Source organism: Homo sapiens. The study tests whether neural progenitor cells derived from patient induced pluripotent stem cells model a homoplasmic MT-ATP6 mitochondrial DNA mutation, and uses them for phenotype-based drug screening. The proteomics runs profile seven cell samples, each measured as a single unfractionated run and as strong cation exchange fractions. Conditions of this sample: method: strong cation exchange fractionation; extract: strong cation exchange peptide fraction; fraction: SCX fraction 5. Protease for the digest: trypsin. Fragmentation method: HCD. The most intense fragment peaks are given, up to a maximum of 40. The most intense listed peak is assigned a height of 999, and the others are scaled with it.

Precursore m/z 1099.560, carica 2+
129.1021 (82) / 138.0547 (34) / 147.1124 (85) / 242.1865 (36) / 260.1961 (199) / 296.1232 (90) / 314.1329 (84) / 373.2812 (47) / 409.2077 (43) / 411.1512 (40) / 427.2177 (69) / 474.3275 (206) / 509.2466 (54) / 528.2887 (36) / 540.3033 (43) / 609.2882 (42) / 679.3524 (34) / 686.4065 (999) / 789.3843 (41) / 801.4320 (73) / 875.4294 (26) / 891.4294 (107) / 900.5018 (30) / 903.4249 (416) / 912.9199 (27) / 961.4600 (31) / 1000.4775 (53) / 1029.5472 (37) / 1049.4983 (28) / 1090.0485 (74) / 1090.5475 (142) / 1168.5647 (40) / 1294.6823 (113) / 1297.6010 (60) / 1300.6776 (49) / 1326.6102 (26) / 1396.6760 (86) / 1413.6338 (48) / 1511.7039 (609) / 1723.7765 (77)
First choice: RVNSASSSNPPAEVDPDTILK isolated at M+1
Estimated confidence: strong
PTMs: none
Elemental formula: C92H153N27O35
Monoisotopic mass: 2196.1022 Da
Matched intensity: 89%
Protein's organism: Homo sapiens
Observed mass: 2197.105 Da (M+1 peak)
Peak assignments:
| m/z | ion |
|---|---|
| 129.10 | y1-18 |
| 147.11 | y1 |
| 242.19 | y2-18 |
| 260.20 | y2 |
| 296.12 | int(PDT-18) |
| 314.13 | int(PDT) |
| 373.28 | y3 |
| 427.22 | int(PDTI) |
| 474.33 | y4 |
| 528.29 | b5 |
| 540.30 | int(PDTIL) |
| 609.29 | int(PPAEVD) |
| 686.41 | y6 |
| 789.38 | b8 |
| 801.43 | y7 |
| 875.43 | a9 |
| 900.50 | y8 |
| 903.42 | b9 |
| 912.92 | b18(2+) |
| 1000.48 | b10 |
| 1029.55 | y9 |
| 1090.05 | precursor-18(2+) |
| 1090.55 | precursor-17(2+) |
| 1168.56 | b12 |
| 1294.68 | y12 |
| 1297.60 | b13 |
| 1396.68 | b14 |
| 1511.70 | b15 |
| 1723.78 | b17 |